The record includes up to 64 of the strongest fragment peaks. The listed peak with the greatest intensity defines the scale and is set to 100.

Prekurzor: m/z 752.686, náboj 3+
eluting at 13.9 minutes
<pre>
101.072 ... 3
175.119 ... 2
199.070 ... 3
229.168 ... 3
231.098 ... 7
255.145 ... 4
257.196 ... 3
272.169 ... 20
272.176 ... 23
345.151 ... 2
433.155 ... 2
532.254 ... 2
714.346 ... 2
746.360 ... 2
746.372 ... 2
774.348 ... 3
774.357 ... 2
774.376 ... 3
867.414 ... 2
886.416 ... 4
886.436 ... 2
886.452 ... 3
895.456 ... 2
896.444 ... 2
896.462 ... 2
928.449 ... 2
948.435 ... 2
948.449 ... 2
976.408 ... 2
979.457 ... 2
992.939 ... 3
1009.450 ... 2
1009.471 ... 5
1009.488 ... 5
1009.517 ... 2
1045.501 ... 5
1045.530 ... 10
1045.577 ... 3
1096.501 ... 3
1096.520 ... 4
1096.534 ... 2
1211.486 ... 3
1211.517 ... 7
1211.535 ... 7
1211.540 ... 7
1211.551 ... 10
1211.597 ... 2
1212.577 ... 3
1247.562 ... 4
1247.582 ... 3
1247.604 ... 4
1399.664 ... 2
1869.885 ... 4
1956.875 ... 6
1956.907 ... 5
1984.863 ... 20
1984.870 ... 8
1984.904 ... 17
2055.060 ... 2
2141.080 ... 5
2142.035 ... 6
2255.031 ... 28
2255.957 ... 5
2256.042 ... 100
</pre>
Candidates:
1. DTQFVRFDSDAASQRMEPR - fairly confident
PTMs: none | Elemental formula: C94H146N30O33S | Calculated monoisotopic mass: 2255.0389 Da | Share of listed intensity explained: 44% | Cleavages seen: 7 of 18 | Protein match: HLA class I histocompatibility antigen, A alpha chain (HLA-A, P04439) | Organism: Homo sapiens | Neutral mass: 2255.036 Da | Order not shown by the fragments: T2-D8, A11-R15, M16-E17
Marked peaks:
<pre>
101.072 ... 3 [imm Q]
175.119 ... 2 [y1]
199.070 ... 3 [b2-H2O]
229.168 ... 3 [?]
231.098 ... 7 [?]
255.145 ... 4 [y2-NH3]
257.196 ... 3 [?]
272.169 ... 20 [y2]
272.176 ... 23 [?]
345.151 ... 2 [?]
433.155 ... 2 [?]
532.254 ... 2 [y4]
714.346 ... 2 [y18+++]
746.360 ... 2 [?]
746.372 ... 2 [?]
774.348 ... 3 [?]
774.357 ... 2 [?]
774.376 ... 3 [?]
867.414 ... 2 [?]
886.416 ... 4 [y7-NH3]
886.436 ... 2 [?]
886.452 ... 3 [?]
895.456 ... 2 [?]
896.444 ... 2 [?]
896.462 ... 2 [?]
928.449 ... 2 [?]
948.435 ... 2 [?]
948.449 ... 2 [?]
976.408 ... 2 [?]
979.457 ... 2 [?]
992.939 ... 3 [b17++]
1009.450 ... 2 [?]
1009.471 ... 5 [b8]
1009.488 ... 5 [?]
1009.517 ... 2 [?]
1045.501 ... 5 [?]
1045.530 ... 10 [y9]
1045.577 ... 3 [?]
1096.501 ... 3 [b9]
1096.520 ... 4 [?]
1096.534 ... 2 [?]
1211.486 ... 3 [?]
1211.517 ... 7 [?]
1211.535 ... 7 [b10]
1211.540 ... 7 [?]
1211.551 ... 10 [?]
1211.597 ... 2 [?]
1212.577 ... 3 [?]
1247.562 ... 4 [?]
1247.582 ... 3 [y11]
1247.604 ... 4 [?]
1399.664 ... 2 [?]
1869.885 ... 4 [?]
1956.875 ... 6 [a17]
1956.907 ... 5 [?]
1984.863 ... 20 [?]
1984.870 ... 8 [b17]
1984.904 ... 17 [?]
2055.060 ... 2 [?]
2141.080 ... 5 [?]
2142.035 ... 6 [?]
2255.031 ... 28 [?]
2255.957 ... 5 [?]
2256.042 ... 100 [precursor]
</pre>

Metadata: Sample organism: Homo sapiens. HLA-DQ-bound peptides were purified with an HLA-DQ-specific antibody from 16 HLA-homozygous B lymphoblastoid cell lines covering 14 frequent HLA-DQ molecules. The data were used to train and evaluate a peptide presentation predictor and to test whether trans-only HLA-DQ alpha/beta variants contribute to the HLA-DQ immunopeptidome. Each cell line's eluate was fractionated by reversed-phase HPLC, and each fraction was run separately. The sample: run type: fraction series; strain: IHW09090; material: HLA-homozygous B lymphoblastoid cells; medium: RPMI with 15% fetal bovine serum and sodium pyruvate; extract: HLA-DQ-bound peptides (SPVL3 antibody affinity eluate); fraction: RP-HPLC fraction 20. Protease digestion: not performed. Which instrument? TripleTOF 5600.